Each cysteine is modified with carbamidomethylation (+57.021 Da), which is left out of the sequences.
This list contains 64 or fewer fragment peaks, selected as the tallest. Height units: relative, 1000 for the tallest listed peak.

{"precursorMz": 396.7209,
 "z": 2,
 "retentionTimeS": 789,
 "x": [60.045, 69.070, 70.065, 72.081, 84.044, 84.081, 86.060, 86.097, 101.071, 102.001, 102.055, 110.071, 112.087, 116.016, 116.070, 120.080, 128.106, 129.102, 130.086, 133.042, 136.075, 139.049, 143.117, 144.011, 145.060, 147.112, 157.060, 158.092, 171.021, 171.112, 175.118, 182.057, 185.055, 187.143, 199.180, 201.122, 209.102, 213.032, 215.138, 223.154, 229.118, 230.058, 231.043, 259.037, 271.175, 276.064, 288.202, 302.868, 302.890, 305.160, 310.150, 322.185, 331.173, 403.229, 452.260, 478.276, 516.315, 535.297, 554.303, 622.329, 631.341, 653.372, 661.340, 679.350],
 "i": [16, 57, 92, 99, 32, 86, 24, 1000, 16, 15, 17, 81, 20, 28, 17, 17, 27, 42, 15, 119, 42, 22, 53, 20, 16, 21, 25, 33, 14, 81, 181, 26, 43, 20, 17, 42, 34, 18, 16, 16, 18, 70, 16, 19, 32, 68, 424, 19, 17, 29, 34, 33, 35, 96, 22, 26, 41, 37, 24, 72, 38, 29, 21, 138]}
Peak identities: 86.097 = imm. L/I | 175.118 = y1 | 679.350 = y7 | 72.081 = imm. V | 171.112 = b2 | 622.329 = y6 | 143.117 = a2 | 535.297 = y5 | 331.173 = y7-H2O²⁺ | 158.092 = y1-NH3 | 322.185 = y2 | 305.160 = y2-NH3 | 478.276 = y4 | 661.340 = y7-H2O | 112.087 = imm. R-NH3 | 120.080 = imm. F | 60.045 = imm. S | 145.060 = int. GS
Plausible peptides:
1) IGSGGVFR, 99%
Matched intensity: 49%
Cleavages seen: 6 of 7
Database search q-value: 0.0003
Protein match: Keratin, type I cytoskeletal 19 (Krt19, P19001)
Position in protein: 25-32
Taxon: Mus musculus
Neutral mass: 791.427 Da

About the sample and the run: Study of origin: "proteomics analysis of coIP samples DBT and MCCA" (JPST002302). The origin of the sample is Mus musculus. Recorded for this sample: genotype: wild type; treatment: anti-DBT antibody pull-down. Proteolysis: trypsin. Instrument: Q Exactive (fragmentation by HCD).